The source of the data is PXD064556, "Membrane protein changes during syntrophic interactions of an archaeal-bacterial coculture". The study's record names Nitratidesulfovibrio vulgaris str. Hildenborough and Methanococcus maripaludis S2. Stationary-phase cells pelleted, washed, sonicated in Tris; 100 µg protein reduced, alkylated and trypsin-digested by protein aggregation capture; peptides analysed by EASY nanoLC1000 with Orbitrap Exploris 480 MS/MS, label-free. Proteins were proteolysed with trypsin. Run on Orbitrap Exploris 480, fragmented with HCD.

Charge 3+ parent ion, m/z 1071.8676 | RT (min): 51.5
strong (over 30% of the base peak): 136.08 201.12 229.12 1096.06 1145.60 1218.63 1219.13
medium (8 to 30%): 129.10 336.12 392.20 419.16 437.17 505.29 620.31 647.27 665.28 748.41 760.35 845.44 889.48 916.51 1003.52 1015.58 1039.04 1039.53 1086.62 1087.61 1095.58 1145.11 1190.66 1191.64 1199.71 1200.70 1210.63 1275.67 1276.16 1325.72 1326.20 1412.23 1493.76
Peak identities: 392.20 -> y3 +NMK; 505.29 -> y4 +L; 620.31 -> y5 +D; 748.41 -> y6 +K; 1190.66 -> y10; 1095.58 -> y19++; 1145.11 -> y20++ +V; 1218.63 -> y21++ +F; 1325.72 -> y23++ +TI; 229.12 -> b2 +EV; 665.28 -> b6; 129.10 -> y1-H2O; 647.27 -> b6-H2O; 760.35 -> b7-H2O; 201.12 -> a2; 336.12 -> int YGD; 437.17 -> int YGDT; 136.08 -> imm Y
Rank 1: EVYGDTIFVNAEINESLESELLKDLNMK
Confidence: high, 90%
Mods: none
Elemental formula: C141H225N33O50S
Monoisotopic mass: 3212.5799 Da
Mass error: +0.3 ppm
Explained intensity: 44%
Protein: Tungsten containing formylmethanofuran dehydrogenase, subunit A (fwdA, Q6LXU8)
Protein positions: 507-534
Residues the ladder does not order: E1-V2, Y3-D5, N10-E18, S19-L22, N26-K28